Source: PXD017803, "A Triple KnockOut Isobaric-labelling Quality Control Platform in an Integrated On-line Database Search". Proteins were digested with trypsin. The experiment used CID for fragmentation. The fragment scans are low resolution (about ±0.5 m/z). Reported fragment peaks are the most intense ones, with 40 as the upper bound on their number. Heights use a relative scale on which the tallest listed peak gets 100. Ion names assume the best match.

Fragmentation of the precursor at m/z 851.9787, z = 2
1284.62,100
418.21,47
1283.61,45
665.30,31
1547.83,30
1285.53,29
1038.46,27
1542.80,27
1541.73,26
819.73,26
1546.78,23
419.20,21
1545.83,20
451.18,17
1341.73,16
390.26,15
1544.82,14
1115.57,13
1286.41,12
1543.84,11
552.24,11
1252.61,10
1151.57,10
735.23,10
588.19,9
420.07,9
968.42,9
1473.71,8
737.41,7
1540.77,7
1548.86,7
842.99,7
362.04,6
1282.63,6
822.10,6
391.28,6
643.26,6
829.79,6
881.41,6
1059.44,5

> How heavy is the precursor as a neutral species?
1701.943 Da [(m/z − 1.00728) × 2].

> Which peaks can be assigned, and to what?
362.04 (b_1), 451.18 (y_1), 552.24 (y_2), 588.19 (b_3), 665.30 (y_3), 735.23 (b_4), 822.10 (b_5), 842.99 (precursor-H2O(2+)), 881.41 (y_5), 968.42 (y_6), 1038.46 (b_7), 1115.57 (y_7), 1151.57 (b_8), 1252.61 (b_9), 1341.73 (y_9)

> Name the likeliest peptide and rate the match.
#1 [iTRAQ8plex]-GPEFSTDLTK[iTRAQ8plex]: confident, 99%

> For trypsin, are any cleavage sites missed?
It has none.

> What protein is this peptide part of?
Phenylalanine--tRNA ligase alpha subunit (FRS2, P15625), residues 181 to 190.

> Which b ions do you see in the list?
b1, b3, b4, b5, b7, b8 and b9.